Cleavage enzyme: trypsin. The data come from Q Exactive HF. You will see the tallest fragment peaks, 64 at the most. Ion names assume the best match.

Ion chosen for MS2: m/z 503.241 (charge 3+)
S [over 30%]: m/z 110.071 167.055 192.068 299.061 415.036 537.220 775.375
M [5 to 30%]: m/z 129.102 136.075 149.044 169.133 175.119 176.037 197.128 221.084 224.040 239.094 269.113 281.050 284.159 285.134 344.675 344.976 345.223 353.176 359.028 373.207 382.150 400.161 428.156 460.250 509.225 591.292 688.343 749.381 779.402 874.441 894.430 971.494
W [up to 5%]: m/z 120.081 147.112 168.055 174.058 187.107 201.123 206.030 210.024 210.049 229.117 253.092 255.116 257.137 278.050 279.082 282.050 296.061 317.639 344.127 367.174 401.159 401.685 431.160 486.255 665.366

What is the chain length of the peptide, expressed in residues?
13 amino acid residues.

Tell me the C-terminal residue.
R, that is, arginine.

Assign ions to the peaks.
- y1, 175.119
- y3, 345.223
- y4, 460.250
- y5, 591.292
- y6, 688.343
- y6++, 344.675
- y7, 775.375
- y8, 874.441
- y9, 971.494
- y9++, 486.255
- b2, 285.134
- b3, 400.161
- b4, 537.220
- b4++, 269.113
- b5++, 317.639
- b6++, 367.174
- b3-H2O, 382.150
- b7-H2O++, 401.685
- a2, 257.137
- a4, 509.225
- internal PVS, 284.159
- internal PMD, 344.127
- internal SPMD, 431.160
- imm H, 110.071
- imm F, 120.081

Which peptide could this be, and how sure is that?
{"HFDHPVSPMDVAR": "99%"}

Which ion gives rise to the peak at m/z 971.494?
m/z 971.494 is labelled y9, which refers to the last 9 residues (PVSPMDVAR), charge 1+.

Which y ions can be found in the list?
y1, y3, y4, y5, y6, y7, y8 and y9.

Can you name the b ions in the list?
b2, b3, b4, b5 and b6.